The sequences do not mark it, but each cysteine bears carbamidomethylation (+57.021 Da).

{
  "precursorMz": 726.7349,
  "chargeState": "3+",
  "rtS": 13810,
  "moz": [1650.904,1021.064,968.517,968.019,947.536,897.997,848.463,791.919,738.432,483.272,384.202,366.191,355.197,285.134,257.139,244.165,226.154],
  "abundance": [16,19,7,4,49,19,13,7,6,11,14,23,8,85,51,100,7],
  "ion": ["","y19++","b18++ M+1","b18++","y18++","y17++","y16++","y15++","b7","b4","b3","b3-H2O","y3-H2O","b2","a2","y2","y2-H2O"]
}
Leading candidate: HFVVLAALEALADRGEIEPK (90%)
Mods: none
Formula: C99H160N26O29
Error: -0.7 ppm
Matched intensity: 96%
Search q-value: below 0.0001
Protein: Pyruvate dehydrogenase E1 component (aceE, Q88QZ5)
Protein's organism: Pseudomonas putida
Measured neutral mass: 2177.183 Da
Residues the ladder does not order: L8-E18, P19-K20

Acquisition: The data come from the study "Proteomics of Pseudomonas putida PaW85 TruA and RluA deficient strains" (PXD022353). The sample analysed here came from Pseudomonas putida KT2440. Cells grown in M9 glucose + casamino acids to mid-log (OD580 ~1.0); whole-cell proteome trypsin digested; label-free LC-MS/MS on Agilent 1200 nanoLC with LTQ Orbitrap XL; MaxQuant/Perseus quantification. The protein sample was treated with trypsin for digestion. Mass spectrometer: LTQ Orbitrap XL.